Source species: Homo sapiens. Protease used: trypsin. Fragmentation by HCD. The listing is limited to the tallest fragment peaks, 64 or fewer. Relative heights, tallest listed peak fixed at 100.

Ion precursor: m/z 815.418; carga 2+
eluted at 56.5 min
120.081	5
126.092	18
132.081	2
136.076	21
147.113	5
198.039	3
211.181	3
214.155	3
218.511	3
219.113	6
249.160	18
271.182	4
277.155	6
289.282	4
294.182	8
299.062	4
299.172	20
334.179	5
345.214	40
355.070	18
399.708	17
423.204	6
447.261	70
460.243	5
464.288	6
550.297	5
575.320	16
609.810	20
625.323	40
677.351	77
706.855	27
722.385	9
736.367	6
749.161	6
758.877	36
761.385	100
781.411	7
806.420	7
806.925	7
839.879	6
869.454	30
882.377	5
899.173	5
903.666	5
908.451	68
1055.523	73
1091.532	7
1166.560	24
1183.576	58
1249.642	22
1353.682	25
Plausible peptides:
- IYK(ac)QFFPFGDPTK (very high)
Modified residues: acetylation on K3
Elemental formula: C81H112N16O20
Calculated mass: 1628.8239 Da
Intensity explained: 76%
Source protein: Neuronal calcium sensor 1 (NCS1, P62166)
Protein positions: 51-63
Observed mass: 1628.821 Da
Residues the ladder does not order: P7-G9, P11-T12
Peaks accounted for: {"imm F": 120.081, "imm K(ac)-NH3": 126.092, "imm Y": 136.076, "y1+": 147.113, "a2+": 249.160, "b2+": 277.155, "internal K(ac)Q": 299.172, "internal YK(ac)": 334.179, "y3+": 345.214, "internal QFF": 423.204, "b3+": 447.261, "y4+": 460.243, "b4+": 575.320, "y11++": 677.351, "b5+": 722.385, "y12++": 758.877, "y7+": 761.385, "parent-H2O++": 806.420, "parent-H2O++ isotope": 806.925, "b6+": 869.454, "y8+": 908.451, "y9+": 1055.523, "y10-NH3+": 1166.560, "y10+": 1183.576, "y11+": 1353.682}